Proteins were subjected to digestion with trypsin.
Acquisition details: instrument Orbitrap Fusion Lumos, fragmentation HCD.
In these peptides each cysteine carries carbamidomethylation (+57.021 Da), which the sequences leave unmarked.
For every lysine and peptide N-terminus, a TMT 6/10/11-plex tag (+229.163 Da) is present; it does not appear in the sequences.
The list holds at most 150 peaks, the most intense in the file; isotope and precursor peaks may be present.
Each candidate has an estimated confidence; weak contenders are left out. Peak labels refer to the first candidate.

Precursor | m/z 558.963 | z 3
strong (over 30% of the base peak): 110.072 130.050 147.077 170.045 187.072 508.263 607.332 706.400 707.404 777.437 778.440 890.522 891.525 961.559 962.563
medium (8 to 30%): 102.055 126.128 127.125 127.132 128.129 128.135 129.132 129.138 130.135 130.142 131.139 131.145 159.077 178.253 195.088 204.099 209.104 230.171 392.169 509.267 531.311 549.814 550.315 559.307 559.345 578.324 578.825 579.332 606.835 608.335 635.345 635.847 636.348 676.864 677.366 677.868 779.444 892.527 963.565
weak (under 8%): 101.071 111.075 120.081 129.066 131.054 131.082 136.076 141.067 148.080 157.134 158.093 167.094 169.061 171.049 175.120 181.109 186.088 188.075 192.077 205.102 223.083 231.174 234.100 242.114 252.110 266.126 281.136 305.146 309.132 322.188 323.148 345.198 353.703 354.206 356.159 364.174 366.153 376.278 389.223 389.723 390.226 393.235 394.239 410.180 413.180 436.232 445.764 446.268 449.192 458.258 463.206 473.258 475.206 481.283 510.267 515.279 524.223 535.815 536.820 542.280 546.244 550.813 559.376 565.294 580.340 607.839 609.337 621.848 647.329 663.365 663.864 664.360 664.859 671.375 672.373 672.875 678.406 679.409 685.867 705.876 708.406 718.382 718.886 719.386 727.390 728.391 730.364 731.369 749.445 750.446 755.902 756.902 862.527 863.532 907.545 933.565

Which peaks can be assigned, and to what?
mz,ion
147.077,y1 +Q
204.099,y2 +G
305.146,y3 +T
393.235,b1 +Y
508.263,b2 +D
607.332,b3 +V
706.400,b4 +V
777.437,b5 +A
890.522,b6 +L
961.559,b7 +A
549.814,b8^2+ +H
578.324,b9^2+ +G
606.835,b10^2+ +G
635.345,b11^2+ +G
685.867,b12^2+ +T
129.066,y1-18
186.088,y2-18
187.072,y2-17
676.864,b12-18^2+
727.390,b13-18^2+
755.902,b14-18^2+
678.406,a4
749.445,a5
862.527,a6
933.565,a7
131.082,internal-GT-28
141.067,internal-GT-18
159.077,internal-GT
167.094,internal-HG-28
181.109,internal-AH-28
195.088,internal-HG
209.104,internal-AH
252.110,internal-HGG
266.126,internal-AHG
309.132,internal-HGGG
322.188,internal-LAH
323.148,internal-AHGG
101.071,imm. Q
110.072,imm. H
136.076,imm. Y
230.171,cleaved tag
126.128,tag reporter
127.125,tag reporter
127.132,tag reporter
128.129,tag reporter
128.135,tag reporter
129.132,tag reporter
129.138,tag reporter
130.135,tag reporter
130.142,tag reporter
131.139,tag reporter
131.145,tag reporter
111.075,imm. H isotope
148.080,y1 isotope
188.075,y2-17 isotope
205.102,y2 isotope
231.174,cleaved tag isotope
394.239,b1 isotope
509.267,b2 isotope
510.267,b2 2nd isotope
550.315,b8^2+ isotope
550.813,b8^2+ 2nd isotope
578.825,b9^2+ isotope
579.332,b9^2+ 2nd isotope
608.335,b3 isotope
609.337,b3 2nd isotope
635.847,b11^2+ isotope
636.348,b11^2+ 2nd isotope
677.366,b12-18^2+ isotope
677.868,b12-18^2+ 2nd isotope
679.409,a4 isotope
707.404,b4 isotope
708.406,b4 2nd isotope
750.446,a5 isotope
778.440,b5 isotope
779.444,b5 2nd isotope
863.532,a6 isotope
891.525,b6 isotope
892.527,b6 2nd isotope
962.563,b7 isotope
963.565,b7 2nd isotope

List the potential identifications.
YDVVALAHGGGTTGQ
Confidence: 0.99

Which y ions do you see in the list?
y1, y2 and y3.